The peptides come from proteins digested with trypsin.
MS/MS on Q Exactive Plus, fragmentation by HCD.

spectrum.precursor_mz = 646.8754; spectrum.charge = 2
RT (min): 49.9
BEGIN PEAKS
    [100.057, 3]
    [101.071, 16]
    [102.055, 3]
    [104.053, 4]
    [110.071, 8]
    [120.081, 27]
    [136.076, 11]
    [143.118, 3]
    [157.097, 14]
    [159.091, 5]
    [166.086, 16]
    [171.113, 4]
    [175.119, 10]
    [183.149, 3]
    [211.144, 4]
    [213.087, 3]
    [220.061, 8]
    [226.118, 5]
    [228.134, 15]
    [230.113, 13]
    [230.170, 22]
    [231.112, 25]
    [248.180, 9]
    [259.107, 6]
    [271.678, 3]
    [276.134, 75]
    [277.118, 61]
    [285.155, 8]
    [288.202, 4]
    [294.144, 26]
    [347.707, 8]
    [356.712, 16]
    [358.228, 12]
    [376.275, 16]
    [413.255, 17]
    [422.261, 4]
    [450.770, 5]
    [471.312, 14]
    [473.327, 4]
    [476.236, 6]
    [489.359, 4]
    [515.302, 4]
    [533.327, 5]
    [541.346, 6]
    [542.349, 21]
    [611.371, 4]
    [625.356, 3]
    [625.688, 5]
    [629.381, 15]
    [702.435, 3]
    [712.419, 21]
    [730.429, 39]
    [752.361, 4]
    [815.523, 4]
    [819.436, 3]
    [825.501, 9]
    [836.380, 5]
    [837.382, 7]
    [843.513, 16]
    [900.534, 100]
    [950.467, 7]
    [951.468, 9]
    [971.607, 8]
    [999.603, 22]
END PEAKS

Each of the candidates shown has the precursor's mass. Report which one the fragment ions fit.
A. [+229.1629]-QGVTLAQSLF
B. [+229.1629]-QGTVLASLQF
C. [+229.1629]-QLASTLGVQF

Answer: C, [+229.1629]-QLASTLGVQF. The number of matched b and y ions is 2 for A, 4 for B and 10 for C.

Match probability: 99%
Ions assigned: 166.086 y1, 294.144 y2, 358.228 b1, 471.312 b2, 542.349 b3, 629.381 b4, 730.429 b5, 843.513 b6, 900.534 b7, 999.603 b8, 276.134 y2-H2O, 277.118 y2-NH3, 611.371 b4-H2O, 712.419 b5-H2O, 825.501 b6-H2O, 702.435 a5, 815.523 a6, 971.607 a8, 143.118 int(LG-CO), 157.097 int(GV), 171.113 int(LG), 228.134 int(VQ), 285.155 int(GVQ), 101.071 imm. Q, 120.081 imm. F, 230.170 tag ion